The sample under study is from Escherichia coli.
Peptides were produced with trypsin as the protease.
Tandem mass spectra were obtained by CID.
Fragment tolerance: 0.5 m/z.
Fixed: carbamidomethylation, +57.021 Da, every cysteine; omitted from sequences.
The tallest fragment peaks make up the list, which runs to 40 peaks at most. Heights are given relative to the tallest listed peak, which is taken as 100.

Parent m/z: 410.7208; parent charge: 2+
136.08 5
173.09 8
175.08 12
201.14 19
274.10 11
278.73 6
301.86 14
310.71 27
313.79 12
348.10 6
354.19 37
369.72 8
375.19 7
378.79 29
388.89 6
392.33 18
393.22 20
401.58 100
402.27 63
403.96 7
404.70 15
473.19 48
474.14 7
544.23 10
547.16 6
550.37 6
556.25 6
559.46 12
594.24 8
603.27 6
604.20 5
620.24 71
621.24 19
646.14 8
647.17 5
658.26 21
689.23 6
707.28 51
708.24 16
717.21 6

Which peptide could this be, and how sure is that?
#1 ISM[Oxidation]AQVR, firm, 99%

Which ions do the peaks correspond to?
y1 175.08; y2 274.10; y4 473.19; y5 620.24; y5++ 310.71; y6 707.28; y6++ 354.19; b2 201.14; b3 348.10; b5 547.16; b6 646.14; y5-NH3 603.27; y6-H2O 689.23; a2 173.09; parent-H2O++ 401.58; y4 13C 474.14; y5 13C 621.24; y6 13C 708.24

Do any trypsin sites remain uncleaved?
It has none.